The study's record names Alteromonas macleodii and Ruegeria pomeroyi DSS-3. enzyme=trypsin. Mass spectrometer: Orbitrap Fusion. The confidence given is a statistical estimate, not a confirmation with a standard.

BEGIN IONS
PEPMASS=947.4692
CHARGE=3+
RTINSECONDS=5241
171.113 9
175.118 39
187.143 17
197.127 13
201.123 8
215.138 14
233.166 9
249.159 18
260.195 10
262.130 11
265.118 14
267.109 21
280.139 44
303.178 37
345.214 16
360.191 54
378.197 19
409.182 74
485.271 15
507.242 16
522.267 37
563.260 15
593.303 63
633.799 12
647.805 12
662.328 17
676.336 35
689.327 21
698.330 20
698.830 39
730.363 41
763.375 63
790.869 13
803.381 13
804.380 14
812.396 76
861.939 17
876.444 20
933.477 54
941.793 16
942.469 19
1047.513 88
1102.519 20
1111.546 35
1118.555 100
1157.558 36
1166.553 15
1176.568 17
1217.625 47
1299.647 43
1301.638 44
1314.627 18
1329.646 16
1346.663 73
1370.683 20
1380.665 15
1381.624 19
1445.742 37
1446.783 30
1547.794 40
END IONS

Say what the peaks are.
internal VA = 171.113, y1 = 175.118, a2 = 187.143, b2-18 = 197.127, internal TV = 201.123, b2 = 215.138, internal TY = 265.118, internal EH = 267.109, y3 = 303.178, b3-18 = 360.191, b3 = 378.197, internal TYIE = 507.242, y5 = 563.260, b11^2+ = 647.805, y6 = 662.328, b12-18^2+ = 689.327, b12^2+ = 698.330, y7 = 763.375, b14-18^2+ = 803.381, b14^2+ = 812.396, b15^2+ = 861.939, y8 = 876.444, y9 = 933.477, parent-17^3+ = 941.793, y10 = 1047.513, y21-17^2+ = 1102.519, y11 = 1118.555, b10 = 1157.558, y22-18^2+ = 1166.553, y12 = 1217.625, y13-17 = 1329.646, y13 = 1346.663, y14 = 1445.742

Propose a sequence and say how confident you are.
ITYIEHNGTQHTVEVANGLTVMEGAR (prob. 99%)

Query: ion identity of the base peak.
For m/z 1118.555, the assignment is y11: the last 11 residues (ANGLTVMEGAR), charge 1+.

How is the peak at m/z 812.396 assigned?
Ion b14^2+ is the peak at m/z 812.396: the first 14 residues (ITYIEHNGTQHTVE), charge 2+.